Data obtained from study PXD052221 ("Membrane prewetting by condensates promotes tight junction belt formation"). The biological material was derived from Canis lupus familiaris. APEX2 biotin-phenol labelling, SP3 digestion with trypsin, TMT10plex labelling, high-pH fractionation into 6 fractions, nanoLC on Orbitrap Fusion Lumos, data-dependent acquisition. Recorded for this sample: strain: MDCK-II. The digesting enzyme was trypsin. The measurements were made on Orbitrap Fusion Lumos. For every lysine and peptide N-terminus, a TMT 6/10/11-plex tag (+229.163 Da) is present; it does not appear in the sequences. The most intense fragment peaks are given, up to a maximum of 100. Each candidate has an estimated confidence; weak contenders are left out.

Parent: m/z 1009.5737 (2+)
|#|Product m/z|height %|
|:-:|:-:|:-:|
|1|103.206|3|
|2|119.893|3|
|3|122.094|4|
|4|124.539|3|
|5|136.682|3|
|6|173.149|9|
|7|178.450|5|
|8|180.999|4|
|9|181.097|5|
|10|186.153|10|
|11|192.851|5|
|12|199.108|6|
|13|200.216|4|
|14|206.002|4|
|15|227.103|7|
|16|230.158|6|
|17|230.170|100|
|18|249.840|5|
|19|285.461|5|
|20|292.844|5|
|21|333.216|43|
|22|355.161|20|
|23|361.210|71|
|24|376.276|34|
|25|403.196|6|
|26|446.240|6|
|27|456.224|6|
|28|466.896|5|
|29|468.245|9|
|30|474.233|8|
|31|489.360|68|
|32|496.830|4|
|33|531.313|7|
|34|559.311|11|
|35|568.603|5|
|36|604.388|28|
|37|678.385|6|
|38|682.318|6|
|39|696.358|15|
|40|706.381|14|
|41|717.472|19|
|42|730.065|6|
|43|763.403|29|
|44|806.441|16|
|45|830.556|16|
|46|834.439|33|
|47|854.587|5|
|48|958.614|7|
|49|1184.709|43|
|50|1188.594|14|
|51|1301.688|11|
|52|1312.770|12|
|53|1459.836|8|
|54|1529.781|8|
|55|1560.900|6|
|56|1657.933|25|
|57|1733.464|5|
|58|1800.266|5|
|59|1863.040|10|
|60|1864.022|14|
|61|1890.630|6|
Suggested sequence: MPTFGAPEQLLDLK 0.99
Mods: only the fixed ones; Elemental formula: C87[13C]8H154N18[15N]2O25S; Monoisotopic mass: 2017.1324 Da; Mass error: +0.2 ppm; Bonds covered: 11 of 13; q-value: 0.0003; Observed mass: 2017.133 Da
Fragment ions: internal-PT-H2O 181.10 | internal-PT 199.11 | internal-PE 227.10 | tag ion 230.17 | a(1) 333.22 | internal-PEQ 355.16 | b(1) 361.21 | y(1) 376.28 | internal-PTFG 403.20 | internal-PEQL 468.25 | internal-PTFGA 474.23 | y(2) 489.36 | a(3) 531.31 | b(3) 559.31 | y(3) 604.39 | a(4) 678.39 | internal-PEQLLD 696.36 | b(4) 706.38 | y(4) 717.47 | b(5) 763.40 | a(6) 806.44 | y(5) 830.56 | b(6) 834.44 | y(6) 958.61 | y(8) 1184.71 | b(9) 1188.59 | b(10) 1301.69 | y(10) 1312.77 | y(11) 1459.84 | b(12) 1529.78 | y(13) 1657.93